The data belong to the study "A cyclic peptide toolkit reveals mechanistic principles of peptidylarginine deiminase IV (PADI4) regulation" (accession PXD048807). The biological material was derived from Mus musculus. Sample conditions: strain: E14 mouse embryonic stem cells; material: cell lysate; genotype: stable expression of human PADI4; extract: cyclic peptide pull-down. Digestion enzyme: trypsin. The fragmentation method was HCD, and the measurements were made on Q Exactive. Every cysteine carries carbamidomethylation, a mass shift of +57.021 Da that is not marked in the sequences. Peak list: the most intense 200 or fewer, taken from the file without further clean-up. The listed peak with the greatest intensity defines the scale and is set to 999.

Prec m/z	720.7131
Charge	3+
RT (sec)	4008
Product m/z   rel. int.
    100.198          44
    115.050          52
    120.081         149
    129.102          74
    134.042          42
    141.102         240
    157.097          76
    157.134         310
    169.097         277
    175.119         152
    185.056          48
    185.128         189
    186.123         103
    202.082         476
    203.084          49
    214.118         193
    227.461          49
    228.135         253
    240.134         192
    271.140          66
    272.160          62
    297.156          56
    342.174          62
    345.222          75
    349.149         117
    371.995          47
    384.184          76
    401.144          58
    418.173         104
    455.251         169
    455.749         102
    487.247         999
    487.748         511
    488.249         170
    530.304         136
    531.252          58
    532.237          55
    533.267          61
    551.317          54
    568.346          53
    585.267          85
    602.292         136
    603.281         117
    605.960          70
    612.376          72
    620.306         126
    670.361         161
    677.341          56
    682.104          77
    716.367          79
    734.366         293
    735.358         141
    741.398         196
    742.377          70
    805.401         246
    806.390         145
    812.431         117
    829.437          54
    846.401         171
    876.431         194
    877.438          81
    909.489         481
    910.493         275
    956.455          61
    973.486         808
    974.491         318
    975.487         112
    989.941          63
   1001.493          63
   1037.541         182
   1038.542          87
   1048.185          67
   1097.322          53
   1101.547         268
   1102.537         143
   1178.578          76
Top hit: SNFSLAILNVGAPAAGM[Oxidation]NAAVR
Confidence in the match: firm, 99%
Formula: C93H154N28O29S
Calculated mass: 2159.1157 Da
Cleavages seen: 12 of 21
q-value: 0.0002
Precursor neutral mass: 2159.117 Da
Stretches of unproven order: S1-N2, S4-A6, I7-V10, G11-A12, N18-A19, A20-V21
Peak assignments: 487.247 = y10^2+; 973.486 = y10; 487.748 = y10^2+ iso1; 909.489 = y10-64; 202.082 = b2; 974.491 = y10 iso1; 157.134 = LA-28 internal; 734.366 = y7; 169.097 = AP internal; 910.493 = y10-64 iso1; 1101.547 = y12; 228.135 = LN internal; 805.401 = y8; 141.102 = AP-28 internal; 741.398 = y8-64; 876.431 = y9; 214.118 = NV internal; 240.134 = APA internal; 185.128 = LA internal; 488.249 = y10^2+ iso2; 455.251 = y10-64^2+; 670.361 = y7-64; 175.119 = y1; 120.081 = immonium F; 530.304 = y5; 602.292 = b6-18; 620.306 = b6; 349.149 = b3; 603.281 = b6-17; 975.487 = y10 iso2; 418.173 = b4-18; 186.123 = NV-28 internal; 455.749 = y10-64^2+ iso1; 877.438 = y9 iso1; 716.367 = b7-17; 157.097 = VG internal; 345.222 = y3; 129.102 = VG-28 internal; 271.140 = NVG internal; 272.160 = SLA internal; 956.455 = y10-17; 531.252 = b5-18; 677.341 = y6; 297.156 = GAPA internal; 532.237 = b5-17; 829.437 = b8-17; 203.084 = b2 iso1; 185.056 = b2-17